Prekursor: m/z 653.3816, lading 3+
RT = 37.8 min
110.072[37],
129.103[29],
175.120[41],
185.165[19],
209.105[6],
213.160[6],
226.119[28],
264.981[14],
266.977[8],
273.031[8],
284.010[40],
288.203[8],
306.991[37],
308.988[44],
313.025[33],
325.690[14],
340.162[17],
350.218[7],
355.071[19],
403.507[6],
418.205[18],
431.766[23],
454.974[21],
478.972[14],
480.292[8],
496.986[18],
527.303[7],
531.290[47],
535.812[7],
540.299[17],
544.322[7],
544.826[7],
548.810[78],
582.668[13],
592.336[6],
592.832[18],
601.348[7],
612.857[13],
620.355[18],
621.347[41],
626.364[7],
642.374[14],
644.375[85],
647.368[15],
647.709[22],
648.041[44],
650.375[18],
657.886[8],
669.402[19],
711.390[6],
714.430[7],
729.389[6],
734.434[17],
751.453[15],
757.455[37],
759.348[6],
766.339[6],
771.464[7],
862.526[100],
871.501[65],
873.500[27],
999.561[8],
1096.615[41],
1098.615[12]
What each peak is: y1 +R (175.120), y3 +NE (418.205), y4 +I (531.290), y5 +L (644.375), y6 +L (757.455), y7 +N (871.501), y8 +Q (999.561), y9 +P (1096.615), y9++ (548.810), y10++ +K (612.857), y11++ +L (669.402), y14++ +HRD (873.500), y14+++ (582.668), y15+++ +L (620.355), b2 +VL (213.160), b3 +H (350.218), b5 +RD (621.347), b6 +L (734.434), b7 +K (862.526), b7++ (431.766), b8++ +P (480.292), b9++ +Q (544.322), b10++ +N (601.348), b11++ +L (657.886), b12++ +L (714.430), y5-H2O (626.364), y9-NH3++ (540.299), b9-NH3++ (535.812), b10-H2O++ (592.336), b10-NH3++ (592.832), a2 (185.165), precursor-NH3+++ (647.709), int(PQ) (226.119), int(PQN) (340.162), H immonium (110.072), b9++ iso1 (544.826), precursor-NH3+++ iso1 (648.041)
Best hit: VLHRDLKPQNLLINER 99%
Formula: C86H148N28O24
Mass error: +0.4 ppm
Protein's organism: Homo sapiens
Measured neutral mass: 1957.123 Da
Order taken from the database: R4-D5, N14-E15

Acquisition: The sample under study is from Homo sapiens. The protease used was trypsin. Peptides were fragmented with HCD.